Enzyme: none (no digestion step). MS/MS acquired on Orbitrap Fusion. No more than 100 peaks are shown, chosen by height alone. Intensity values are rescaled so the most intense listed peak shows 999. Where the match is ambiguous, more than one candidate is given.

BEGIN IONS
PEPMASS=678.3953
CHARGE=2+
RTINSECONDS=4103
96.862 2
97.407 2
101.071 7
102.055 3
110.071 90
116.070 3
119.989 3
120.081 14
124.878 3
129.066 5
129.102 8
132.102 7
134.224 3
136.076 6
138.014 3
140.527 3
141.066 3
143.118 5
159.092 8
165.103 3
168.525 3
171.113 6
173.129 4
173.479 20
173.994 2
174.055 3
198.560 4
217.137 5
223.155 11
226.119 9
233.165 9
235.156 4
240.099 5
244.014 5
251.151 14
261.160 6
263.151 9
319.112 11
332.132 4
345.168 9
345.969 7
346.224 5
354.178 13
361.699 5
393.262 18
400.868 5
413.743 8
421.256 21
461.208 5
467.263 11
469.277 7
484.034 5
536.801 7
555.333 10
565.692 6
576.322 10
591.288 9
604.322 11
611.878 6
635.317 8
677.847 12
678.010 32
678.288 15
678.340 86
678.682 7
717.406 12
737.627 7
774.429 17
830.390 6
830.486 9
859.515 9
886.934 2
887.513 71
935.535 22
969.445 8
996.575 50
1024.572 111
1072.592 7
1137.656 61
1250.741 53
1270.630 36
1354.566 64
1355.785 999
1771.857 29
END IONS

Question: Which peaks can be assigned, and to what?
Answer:
ion	m/z
y4	469.277
y8	935.535
y9	1072.592
y9 2+	536.801
b2	171.113
b4	421.256
b7	774.429
b8	887.513
b9	1024.572
b10	1137.656
b11	1250.741
a2	143.118
a4	393.262
a8	859.515
a9	996.575
parent	1355.785
PQQ internal	354.178
PQQL internal	467.263
PQQLH internal	604.322
PQQLHL internal	717.406
imm Q	101.071
imm H	110.071

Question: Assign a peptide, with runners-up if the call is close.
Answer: GLLHPQQLHLLS
Reliability: very strong, 99%

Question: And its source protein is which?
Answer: Zinc finger CCCH domain-containing protein 14 (ZC3H14, Q6PJT7), residues 559 to 570.

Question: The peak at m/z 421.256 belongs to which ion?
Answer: The ion at m/z 421.256 is b4, corresponding to the first 4 residues (GLLH), charge 1+.